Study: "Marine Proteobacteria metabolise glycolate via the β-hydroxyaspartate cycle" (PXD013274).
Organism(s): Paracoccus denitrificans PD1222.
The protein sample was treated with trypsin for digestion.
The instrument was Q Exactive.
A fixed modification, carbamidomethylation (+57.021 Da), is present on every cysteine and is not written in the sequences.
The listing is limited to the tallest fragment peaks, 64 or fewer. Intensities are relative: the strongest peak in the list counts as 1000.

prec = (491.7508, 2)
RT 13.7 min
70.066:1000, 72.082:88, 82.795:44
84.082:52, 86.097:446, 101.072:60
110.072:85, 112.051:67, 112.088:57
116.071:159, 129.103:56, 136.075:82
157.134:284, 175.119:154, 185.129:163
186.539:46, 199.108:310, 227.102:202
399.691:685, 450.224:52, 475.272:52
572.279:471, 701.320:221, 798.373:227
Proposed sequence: LAPEGERNP
Assignment confidence: 99%
Modified residues: none
Precursor error: -0.9 ppm
Intensity explained: 83%
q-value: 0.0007
Source protein: Transcriptional regulator, GntR family (Pden_2475, A1B4W8)
Taxon: Paracoccus denitrificans
Precursor neutral mass: 981.487 Da
Identified fragments:
70.066:1000 "immonium P", 72.082:88 "?", 82.795:44 "?"
84.082:52 "?", 86.097:446 "immonium L/I", 101.072:60 "?"
110.072:85 "?", 112.051:67 "?", 112.088:57 "immonium R-17"
116.071:159 "y1", 129.103:56 "?", 136.075:82 "?"
157.134:284 "a2", 175.119:154 "?", 185.129:163 "b2"
186.539:46 "?", 199.108:310 "int(PE-28)", 227.102:202 "int(PE)"
399.691:685 "y7^2+", 450.224:52 "?", 475.272:52 "?"
572.279:471 "y5", 701.320:221 "y6", 798.373:227 "y7"